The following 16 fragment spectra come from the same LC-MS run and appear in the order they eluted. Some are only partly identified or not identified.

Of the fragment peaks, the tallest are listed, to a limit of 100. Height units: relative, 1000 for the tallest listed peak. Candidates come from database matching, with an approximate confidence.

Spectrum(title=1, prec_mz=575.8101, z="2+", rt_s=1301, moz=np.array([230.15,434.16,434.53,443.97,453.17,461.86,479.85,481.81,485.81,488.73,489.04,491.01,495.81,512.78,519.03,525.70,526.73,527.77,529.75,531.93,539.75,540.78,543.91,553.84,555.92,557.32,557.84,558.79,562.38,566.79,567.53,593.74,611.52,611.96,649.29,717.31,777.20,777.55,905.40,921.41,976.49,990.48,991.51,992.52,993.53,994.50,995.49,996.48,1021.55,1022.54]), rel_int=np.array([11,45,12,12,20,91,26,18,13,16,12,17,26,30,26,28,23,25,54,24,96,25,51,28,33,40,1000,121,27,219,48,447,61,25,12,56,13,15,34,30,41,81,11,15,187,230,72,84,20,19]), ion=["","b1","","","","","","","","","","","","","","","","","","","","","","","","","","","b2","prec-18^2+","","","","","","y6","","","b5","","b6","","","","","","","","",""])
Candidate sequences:
* [TMTpro]-EQSQQAR, fairly high
Calculated monoisotopic mass: 1149.6063 Da | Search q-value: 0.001 | Organism: Streptomyces formicae | Observed mass: 1149.606 Da

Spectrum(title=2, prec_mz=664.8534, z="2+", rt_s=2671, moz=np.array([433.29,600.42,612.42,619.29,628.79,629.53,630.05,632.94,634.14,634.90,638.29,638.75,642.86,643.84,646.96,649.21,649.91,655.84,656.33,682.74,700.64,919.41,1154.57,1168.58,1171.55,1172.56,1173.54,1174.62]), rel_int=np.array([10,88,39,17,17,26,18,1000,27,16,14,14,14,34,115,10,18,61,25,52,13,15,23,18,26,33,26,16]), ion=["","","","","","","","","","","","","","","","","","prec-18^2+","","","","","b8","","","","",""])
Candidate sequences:
* [TMTpro]-M[Oxidation]VTAVAC[Carbamidomethyl]TR, low
Observed mass: 1327.692 Da

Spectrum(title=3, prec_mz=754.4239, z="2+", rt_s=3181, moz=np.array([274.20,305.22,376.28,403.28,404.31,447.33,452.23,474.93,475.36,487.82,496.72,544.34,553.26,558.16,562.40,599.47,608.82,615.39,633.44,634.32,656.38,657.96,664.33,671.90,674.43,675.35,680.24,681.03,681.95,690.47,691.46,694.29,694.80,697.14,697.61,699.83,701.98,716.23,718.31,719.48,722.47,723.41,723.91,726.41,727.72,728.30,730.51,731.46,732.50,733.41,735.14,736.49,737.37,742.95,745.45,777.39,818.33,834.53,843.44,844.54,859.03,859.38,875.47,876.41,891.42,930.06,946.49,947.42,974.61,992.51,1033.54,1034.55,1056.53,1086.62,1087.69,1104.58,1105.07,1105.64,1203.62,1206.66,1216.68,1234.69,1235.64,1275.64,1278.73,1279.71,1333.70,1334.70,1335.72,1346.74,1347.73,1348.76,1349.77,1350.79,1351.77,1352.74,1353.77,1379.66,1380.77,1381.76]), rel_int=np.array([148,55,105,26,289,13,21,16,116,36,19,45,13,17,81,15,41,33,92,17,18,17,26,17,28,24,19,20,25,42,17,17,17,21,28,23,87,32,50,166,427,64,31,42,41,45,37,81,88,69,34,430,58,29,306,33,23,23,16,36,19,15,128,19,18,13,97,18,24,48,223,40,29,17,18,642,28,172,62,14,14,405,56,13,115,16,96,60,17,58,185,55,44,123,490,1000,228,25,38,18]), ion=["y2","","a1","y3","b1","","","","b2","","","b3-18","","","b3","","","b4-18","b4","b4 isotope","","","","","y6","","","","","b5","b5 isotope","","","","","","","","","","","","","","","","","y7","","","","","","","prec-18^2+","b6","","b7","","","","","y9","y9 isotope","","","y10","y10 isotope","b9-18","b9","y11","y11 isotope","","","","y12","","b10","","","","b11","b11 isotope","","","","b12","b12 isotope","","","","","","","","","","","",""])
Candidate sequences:
* [TMTpro]-VASAGSGGTLEVR, high
Calculated monoisotopic mass: 1506.8327 Da | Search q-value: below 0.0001 | Organism: Streptomyces formicae | Observed mass: 1506.833 Da

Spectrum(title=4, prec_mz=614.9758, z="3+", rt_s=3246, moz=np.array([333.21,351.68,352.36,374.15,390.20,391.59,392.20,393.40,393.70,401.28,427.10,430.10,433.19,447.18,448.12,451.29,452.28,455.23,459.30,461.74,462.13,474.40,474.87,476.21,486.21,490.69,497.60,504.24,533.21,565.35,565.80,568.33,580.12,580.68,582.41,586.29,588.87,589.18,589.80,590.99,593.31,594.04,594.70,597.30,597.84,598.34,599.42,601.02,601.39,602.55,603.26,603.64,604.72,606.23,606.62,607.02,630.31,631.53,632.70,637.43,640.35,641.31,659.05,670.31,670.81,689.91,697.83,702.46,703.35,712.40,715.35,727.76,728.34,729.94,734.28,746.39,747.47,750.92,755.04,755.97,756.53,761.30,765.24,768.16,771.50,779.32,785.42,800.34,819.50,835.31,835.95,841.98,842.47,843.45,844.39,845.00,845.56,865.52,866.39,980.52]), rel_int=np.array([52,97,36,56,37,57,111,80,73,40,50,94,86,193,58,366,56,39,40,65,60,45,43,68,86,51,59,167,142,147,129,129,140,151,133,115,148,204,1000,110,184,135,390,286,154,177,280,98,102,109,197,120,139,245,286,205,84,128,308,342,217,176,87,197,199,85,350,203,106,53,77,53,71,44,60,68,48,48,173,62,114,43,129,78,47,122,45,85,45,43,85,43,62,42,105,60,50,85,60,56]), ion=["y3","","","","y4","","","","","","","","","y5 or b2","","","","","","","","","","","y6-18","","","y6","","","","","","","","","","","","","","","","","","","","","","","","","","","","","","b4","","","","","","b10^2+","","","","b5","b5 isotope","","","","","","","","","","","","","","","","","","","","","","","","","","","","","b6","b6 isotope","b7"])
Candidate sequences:
* [TMTpro]-AAALAYDEETGGGGTR, fairly high
Calculated monoisotopic mass: 1841.9080 Da | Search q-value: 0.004 | Organism: Streptomyces formicae | Observed mass: 1841.906 Da

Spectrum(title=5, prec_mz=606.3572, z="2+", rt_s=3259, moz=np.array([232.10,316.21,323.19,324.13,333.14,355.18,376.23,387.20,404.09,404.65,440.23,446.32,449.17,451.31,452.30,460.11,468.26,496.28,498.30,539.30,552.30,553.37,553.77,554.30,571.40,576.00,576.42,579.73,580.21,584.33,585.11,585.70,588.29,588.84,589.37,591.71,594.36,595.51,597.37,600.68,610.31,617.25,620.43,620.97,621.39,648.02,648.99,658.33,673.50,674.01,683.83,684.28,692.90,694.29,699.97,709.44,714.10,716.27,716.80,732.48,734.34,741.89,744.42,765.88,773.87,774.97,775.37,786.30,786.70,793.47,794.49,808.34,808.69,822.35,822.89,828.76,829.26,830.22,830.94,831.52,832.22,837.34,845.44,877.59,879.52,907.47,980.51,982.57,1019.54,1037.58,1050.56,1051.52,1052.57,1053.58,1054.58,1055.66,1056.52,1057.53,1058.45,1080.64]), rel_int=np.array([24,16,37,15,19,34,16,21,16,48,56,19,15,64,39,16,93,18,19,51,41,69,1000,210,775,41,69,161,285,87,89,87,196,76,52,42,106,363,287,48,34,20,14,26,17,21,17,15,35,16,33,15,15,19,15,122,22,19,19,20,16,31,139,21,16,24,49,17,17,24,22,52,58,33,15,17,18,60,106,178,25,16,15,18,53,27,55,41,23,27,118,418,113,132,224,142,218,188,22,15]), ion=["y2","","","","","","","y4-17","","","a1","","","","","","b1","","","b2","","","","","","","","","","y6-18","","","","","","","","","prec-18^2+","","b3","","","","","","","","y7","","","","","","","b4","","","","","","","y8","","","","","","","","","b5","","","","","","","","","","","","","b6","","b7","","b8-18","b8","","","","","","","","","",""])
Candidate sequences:
* [TMTpro]-YAAVVATGR, fairly high
Calculated monoisotopic mass: 1210.6995 Da | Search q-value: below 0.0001 | Observed mass: 1210.700 Da

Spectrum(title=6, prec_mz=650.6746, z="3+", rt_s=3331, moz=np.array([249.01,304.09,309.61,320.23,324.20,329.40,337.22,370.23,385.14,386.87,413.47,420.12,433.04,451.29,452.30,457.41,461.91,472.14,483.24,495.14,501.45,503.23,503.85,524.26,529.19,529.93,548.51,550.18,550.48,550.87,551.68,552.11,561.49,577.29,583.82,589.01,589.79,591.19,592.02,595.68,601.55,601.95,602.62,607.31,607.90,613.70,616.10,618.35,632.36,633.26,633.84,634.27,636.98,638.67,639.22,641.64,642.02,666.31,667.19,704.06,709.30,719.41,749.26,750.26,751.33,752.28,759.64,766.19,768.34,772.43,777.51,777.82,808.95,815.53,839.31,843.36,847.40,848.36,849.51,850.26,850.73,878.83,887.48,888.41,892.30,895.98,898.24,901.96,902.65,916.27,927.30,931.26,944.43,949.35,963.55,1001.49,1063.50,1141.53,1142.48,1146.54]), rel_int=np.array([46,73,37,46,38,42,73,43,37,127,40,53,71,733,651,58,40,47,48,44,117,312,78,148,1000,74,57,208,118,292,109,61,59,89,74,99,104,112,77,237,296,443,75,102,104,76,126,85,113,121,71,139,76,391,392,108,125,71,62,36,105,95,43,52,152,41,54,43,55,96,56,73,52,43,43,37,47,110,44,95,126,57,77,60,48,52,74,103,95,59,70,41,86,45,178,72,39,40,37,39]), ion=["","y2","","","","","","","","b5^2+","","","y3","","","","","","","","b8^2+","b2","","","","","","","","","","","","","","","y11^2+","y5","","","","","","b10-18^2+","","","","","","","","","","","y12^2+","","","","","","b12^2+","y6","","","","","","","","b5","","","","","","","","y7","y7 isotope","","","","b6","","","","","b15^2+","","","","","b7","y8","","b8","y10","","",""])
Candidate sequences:
* [TMTpro]-VVVAVDGGTEQGTERE, fairly high
Calculated monoisotopic mass: 1949.0026 Da | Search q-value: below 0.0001 | Organism: Streptomyces formicae | Observed mass: 1949.002 Da

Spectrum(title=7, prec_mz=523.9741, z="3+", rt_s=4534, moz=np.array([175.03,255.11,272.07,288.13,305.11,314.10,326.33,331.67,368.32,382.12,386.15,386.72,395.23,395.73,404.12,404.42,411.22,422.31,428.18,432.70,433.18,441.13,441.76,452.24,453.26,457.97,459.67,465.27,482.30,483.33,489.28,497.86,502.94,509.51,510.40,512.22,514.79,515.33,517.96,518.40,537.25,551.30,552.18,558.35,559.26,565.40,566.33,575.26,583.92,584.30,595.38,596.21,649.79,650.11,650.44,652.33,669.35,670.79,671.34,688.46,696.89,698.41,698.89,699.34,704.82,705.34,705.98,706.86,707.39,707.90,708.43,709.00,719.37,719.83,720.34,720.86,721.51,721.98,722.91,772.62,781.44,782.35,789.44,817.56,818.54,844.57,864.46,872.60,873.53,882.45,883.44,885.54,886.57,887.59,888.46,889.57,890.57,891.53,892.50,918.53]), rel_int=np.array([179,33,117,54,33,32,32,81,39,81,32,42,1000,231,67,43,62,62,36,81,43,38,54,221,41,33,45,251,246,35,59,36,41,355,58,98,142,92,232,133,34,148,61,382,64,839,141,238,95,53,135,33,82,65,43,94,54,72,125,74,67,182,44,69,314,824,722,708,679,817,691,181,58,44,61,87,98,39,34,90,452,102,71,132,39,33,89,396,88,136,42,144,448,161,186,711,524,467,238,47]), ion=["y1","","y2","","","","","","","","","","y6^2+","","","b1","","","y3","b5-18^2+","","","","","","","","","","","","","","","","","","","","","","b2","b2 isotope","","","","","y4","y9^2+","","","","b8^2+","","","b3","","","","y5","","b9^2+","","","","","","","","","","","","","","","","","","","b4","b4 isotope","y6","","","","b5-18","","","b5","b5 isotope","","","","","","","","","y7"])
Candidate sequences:
* [TMTpro]-VFTETIFRPR, high
Calculated monoisotopic mass: 1568.9000 Da | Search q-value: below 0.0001 | Organism: Streptomyces formicae | Observed mass: 1568.900 Da

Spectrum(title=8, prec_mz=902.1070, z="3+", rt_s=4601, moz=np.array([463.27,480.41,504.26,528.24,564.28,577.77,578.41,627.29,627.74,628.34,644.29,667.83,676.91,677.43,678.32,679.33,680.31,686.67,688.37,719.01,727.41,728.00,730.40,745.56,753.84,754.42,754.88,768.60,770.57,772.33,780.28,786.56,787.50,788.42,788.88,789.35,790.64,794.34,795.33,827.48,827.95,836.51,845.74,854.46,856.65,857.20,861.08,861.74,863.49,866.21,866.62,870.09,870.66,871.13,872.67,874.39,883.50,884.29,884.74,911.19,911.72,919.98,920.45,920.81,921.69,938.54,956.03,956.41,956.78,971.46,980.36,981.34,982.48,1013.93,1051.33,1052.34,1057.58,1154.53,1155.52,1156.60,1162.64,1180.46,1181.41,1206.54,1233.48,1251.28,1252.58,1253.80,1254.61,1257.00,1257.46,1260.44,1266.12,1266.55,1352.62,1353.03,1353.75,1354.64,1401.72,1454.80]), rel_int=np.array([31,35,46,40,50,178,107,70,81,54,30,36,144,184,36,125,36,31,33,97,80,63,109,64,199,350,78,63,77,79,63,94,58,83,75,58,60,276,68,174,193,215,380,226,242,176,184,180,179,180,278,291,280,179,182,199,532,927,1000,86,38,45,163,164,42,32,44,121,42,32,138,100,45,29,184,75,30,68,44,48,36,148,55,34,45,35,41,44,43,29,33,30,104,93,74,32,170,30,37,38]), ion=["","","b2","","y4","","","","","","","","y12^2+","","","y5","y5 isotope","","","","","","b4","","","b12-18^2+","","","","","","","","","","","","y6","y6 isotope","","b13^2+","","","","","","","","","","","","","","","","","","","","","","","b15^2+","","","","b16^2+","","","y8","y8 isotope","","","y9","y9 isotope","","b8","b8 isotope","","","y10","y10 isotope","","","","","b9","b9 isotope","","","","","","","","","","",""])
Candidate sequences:
* [TMTpro]-QAPEPDLVVVTAEADADDC[Carbamidomethyl]QTR, fairly high
Calculated monoisotopic mass: 2703.2982 Da | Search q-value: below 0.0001 | Organism: Streptomyces formicae | Observed mass: 2703.299 Da

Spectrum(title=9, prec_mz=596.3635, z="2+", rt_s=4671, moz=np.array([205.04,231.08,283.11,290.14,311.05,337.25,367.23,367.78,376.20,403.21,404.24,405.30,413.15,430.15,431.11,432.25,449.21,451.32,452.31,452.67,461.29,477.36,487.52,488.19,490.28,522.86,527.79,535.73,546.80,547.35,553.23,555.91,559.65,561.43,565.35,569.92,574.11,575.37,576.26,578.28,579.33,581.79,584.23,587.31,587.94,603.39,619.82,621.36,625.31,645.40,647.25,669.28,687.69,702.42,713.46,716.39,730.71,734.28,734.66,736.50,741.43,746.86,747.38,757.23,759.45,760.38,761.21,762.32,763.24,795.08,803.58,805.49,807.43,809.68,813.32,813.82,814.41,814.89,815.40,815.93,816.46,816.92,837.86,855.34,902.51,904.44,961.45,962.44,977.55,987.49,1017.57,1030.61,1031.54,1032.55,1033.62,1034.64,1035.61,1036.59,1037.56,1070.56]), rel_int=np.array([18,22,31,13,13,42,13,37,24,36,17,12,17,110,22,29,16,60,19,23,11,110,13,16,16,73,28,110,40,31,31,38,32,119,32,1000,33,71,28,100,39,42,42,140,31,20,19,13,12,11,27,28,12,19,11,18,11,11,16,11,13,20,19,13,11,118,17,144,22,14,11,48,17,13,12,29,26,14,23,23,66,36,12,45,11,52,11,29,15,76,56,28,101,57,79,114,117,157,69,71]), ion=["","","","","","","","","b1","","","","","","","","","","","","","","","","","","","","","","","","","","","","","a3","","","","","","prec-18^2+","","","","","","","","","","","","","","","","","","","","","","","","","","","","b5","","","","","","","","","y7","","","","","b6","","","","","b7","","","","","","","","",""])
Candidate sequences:
* [TMTpro]-ANIMAVLR, fairly high
Calculated monoisotopic mass: 1190.7130 Da | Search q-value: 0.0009 | Organism: Streptomyces formicae | Observed mass: 1190.712 Da

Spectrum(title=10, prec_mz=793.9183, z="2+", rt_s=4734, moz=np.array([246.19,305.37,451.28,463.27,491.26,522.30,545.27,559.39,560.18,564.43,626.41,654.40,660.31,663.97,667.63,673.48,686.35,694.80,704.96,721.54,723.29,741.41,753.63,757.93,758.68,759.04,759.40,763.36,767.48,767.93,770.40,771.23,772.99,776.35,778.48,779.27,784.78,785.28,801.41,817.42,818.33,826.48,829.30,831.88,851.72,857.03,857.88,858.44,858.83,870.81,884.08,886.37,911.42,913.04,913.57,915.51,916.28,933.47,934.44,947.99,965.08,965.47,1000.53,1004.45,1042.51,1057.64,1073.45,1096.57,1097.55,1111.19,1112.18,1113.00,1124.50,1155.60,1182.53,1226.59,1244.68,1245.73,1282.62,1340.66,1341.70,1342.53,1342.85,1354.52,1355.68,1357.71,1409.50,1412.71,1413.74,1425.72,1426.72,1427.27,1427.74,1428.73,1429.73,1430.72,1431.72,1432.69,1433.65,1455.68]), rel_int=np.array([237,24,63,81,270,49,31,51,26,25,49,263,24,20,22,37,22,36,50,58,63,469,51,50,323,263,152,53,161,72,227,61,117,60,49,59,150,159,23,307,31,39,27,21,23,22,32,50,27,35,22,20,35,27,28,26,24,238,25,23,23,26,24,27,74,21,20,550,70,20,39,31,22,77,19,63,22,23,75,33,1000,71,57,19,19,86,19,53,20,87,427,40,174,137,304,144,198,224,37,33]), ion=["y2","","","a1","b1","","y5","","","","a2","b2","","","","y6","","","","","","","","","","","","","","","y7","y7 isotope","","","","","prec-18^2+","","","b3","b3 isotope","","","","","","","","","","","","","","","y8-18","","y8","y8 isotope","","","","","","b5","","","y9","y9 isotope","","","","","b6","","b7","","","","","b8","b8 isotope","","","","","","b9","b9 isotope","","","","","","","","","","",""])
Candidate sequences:
* [TMTpro]-WYYPQLADAR, high
Calculated monoisotopic mass: 1585.8214 Da | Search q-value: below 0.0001 | Organism: Streptomyces formicae | Observed mass: 1585.822 Da

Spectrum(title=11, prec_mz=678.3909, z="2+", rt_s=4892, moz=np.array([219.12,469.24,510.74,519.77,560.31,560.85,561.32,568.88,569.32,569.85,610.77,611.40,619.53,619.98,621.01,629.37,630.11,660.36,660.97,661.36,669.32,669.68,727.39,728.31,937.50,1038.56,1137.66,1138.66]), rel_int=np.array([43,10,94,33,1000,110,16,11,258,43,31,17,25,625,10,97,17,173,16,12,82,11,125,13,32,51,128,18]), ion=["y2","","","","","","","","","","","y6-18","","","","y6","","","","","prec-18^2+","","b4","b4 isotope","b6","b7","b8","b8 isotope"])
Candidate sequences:
* [TMTpro]-ASTYPLTVTV, fairly high
Calculated monoisotopic mass: 1354.7669 Da | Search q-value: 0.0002 | Organism: Streptomyces formicae | Observed mass: 1354.767 Da

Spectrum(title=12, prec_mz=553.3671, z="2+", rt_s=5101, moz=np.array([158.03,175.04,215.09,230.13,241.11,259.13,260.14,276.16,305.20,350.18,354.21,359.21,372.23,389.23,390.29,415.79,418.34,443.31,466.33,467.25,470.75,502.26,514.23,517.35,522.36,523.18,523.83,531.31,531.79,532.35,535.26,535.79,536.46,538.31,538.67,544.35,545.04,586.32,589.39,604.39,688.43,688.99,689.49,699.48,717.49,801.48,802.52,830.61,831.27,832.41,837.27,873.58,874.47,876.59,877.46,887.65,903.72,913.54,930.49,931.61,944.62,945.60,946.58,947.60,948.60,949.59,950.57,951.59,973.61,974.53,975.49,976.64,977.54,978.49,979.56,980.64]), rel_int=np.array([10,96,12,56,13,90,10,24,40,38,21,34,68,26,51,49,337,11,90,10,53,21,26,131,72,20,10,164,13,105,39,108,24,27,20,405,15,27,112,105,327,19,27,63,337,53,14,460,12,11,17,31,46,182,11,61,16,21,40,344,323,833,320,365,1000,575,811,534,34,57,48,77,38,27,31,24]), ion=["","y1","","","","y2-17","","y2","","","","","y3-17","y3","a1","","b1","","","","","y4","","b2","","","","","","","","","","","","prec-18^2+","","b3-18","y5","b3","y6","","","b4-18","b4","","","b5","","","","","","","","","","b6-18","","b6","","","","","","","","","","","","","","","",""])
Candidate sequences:
* [TMTpro]-LVSLLTR, high
Calculated monoisotopic mass: 1104.7191 Da | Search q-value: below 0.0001 | Observed mass: 1104.720 Da

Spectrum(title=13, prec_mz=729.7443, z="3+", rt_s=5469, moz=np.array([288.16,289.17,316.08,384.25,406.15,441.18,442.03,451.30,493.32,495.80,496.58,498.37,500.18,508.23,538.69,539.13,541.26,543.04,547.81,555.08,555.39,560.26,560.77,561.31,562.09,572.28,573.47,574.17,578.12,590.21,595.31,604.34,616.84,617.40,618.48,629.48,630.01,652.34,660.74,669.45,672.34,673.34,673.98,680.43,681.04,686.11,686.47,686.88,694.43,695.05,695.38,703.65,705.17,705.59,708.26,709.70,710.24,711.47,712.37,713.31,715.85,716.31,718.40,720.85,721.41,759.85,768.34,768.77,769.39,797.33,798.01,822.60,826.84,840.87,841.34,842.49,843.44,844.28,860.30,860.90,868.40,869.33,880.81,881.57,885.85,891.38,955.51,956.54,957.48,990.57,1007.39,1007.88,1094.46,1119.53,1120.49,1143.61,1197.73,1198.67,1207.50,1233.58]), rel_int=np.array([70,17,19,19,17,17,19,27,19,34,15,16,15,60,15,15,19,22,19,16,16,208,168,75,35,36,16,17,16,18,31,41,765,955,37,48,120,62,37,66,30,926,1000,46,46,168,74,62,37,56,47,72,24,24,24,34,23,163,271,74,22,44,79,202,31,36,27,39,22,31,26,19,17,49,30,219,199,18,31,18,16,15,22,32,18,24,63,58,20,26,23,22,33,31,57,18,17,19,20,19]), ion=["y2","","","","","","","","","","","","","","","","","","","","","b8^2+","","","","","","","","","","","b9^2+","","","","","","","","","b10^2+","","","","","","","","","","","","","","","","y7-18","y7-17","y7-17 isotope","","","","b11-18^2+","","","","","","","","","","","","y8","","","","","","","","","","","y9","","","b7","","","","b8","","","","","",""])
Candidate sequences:
* [TMTpro]-TSPSVDVEILLPAGSELR, fairly high
Calculated monoisotopic mass: 2186.2119 Da | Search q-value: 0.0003 | Organism: Streptomyces formicae | Observed mass: 2186.211 Da

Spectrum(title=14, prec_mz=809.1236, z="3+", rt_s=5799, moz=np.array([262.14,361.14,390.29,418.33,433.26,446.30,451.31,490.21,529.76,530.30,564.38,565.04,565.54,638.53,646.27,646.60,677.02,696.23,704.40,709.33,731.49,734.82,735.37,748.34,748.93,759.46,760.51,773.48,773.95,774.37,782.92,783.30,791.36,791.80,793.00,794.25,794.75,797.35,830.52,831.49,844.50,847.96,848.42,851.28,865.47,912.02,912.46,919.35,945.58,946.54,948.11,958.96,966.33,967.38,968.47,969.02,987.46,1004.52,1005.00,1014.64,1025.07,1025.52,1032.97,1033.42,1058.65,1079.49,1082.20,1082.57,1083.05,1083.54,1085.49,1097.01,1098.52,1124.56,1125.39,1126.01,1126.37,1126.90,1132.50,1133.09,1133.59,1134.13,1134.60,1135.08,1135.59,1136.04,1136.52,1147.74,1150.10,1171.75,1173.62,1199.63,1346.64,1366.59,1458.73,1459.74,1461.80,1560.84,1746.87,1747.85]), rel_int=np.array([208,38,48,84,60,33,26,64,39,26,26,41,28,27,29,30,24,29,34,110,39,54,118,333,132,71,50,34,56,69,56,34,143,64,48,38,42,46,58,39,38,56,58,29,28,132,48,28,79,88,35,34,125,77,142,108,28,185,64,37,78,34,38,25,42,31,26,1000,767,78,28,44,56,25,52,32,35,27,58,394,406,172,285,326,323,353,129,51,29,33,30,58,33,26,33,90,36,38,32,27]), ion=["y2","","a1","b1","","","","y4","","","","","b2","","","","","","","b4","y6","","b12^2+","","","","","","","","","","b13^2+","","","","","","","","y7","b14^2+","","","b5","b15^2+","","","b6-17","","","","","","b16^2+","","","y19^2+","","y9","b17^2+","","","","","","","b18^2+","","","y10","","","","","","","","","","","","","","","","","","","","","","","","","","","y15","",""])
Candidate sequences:
* [TMTpro]-IFGSRPGTYGAGLLQLIDSR, high
Calculated monoisotopic mass: 2424.3450 Da | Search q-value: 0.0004 | Observed mass: 2424.349 Da

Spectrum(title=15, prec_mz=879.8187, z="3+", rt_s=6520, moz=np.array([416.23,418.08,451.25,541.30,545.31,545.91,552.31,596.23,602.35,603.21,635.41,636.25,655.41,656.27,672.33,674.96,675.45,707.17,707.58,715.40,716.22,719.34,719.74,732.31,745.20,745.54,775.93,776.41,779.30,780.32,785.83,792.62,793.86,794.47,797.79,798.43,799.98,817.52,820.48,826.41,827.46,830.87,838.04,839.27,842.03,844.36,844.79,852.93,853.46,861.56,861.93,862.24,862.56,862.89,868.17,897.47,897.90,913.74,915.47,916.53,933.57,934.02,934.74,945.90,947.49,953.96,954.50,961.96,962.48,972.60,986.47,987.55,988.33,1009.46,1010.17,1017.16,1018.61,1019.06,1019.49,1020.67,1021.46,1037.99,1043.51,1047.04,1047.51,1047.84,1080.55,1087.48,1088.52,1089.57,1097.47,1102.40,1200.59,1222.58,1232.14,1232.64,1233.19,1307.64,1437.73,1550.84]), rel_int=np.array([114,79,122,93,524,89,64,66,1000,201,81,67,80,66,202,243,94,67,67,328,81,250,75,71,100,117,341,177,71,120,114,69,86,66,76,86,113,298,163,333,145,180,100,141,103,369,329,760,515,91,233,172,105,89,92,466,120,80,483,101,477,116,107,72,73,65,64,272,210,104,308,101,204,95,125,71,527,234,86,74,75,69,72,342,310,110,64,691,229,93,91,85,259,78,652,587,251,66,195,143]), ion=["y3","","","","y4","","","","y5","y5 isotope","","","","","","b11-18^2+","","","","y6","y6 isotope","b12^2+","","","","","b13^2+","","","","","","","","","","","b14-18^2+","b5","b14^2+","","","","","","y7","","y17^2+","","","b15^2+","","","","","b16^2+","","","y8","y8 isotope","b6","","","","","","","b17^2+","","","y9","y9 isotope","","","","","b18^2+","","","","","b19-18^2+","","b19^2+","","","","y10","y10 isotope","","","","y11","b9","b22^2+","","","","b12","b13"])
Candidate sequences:
* [TMTpro]-IFAALLSSDSGALTAAELGEQLR, high
Calculated monoisotopic mass: 2636.4346 Da | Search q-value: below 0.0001 | Organism: Streptomyces formicae | Observed mass: 2636.434 Da

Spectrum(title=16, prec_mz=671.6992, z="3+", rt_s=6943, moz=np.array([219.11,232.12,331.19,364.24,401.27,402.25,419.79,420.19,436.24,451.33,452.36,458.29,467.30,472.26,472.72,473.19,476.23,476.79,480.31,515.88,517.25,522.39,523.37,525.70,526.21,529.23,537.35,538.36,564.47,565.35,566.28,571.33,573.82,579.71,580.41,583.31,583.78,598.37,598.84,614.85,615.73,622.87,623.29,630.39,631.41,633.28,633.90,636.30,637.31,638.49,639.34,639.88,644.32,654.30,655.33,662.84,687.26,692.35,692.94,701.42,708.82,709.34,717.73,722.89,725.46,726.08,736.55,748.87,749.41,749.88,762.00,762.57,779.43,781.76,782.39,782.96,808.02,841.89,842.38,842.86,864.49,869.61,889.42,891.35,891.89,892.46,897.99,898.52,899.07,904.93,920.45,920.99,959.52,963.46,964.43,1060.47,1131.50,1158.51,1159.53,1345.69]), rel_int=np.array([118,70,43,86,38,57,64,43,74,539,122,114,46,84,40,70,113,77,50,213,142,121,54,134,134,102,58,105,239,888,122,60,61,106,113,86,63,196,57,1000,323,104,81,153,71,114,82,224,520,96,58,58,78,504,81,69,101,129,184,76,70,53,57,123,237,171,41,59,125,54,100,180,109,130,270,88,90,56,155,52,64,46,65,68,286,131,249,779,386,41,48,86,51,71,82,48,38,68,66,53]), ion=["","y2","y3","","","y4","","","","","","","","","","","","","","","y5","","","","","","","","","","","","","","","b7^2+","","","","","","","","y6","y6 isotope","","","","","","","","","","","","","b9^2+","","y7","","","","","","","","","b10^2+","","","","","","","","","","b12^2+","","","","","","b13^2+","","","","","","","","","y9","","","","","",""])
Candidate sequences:
* [TMTpro]-TVWM[Oxidation]LVDFALDAVGR, fairly high
Calculated monoisotopic mass: 2012.0726 Da | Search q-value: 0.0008 | Organism: Streptomyces formicae | Observed mass: 2012.076 Da

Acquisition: The specimen is from Streptomyces formicae. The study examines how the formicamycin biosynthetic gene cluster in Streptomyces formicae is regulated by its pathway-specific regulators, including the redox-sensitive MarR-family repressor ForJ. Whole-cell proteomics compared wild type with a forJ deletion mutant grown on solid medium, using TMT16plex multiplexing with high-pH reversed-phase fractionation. Protease for the digest: trypsin. Instrument: Orbitrap Eclipse; fragmentation: CID. MS2 resolution: low (0.5 m/z tolerance).